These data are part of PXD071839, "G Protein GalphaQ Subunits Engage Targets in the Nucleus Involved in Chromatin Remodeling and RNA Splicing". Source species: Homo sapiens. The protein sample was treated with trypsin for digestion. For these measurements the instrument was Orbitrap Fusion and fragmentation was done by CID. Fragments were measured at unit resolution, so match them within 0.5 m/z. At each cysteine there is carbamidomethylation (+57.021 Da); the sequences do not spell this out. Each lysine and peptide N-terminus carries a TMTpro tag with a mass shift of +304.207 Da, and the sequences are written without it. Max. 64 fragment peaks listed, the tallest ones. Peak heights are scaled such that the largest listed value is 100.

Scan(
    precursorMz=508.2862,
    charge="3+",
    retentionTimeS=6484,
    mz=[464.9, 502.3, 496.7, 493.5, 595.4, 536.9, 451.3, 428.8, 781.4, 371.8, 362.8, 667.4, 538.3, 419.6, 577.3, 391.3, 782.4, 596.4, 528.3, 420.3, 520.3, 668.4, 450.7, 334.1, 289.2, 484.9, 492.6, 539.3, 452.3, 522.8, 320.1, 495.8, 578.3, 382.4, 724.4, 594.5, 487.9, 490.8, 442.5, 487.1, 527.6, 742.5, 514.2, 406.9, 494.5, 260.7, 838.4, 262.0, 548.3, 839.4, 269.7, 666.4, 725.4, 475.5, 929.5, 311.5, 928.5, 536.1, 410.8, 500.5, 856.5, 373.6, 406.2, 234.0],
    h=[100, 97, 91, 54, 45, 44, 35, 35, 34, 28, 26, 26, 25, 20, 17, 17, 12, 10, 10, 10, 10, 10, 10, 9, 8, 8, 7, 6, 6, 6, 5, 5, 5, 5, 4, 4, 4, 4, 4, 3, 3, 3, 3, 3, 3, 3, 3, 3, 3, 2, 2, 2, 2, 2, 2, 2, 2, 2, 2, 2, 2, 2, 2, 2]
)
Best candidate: NTFNFGSK (99%)
Precursor error: -4.5 ppm | Explained intensity: 61% | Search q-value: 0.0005
Fragment annotation:
* 451.3 = y1
* 538.3 = y2
* 269.7 = y2(2+)
* 595.4 = y3
* 742.5 = y4
* 371.8 = y4(2+)
* 856.5 = y5
* 428.8 = y5(2+)
* 520.3 = b2
* 667.4 = b3
* 781.4 = b4
* 928.5 = b5
* 464.9 = b5(2+)
* 493.5 = b6(2+)
* 536.9 = b7(2+)
* 577.3 = y3-H2O
* 724.4 = y4-H2O
* 362.8 = y4-H2O(2+)
* 391.3 = b4(2+) or a1
* 452.3 = y1+i
* 539.3 = y2+i
* 596.4 = y3+i
* 668.4 = b3+i
* 725.4 = y4-H2O+i
* 782.4 = b4+i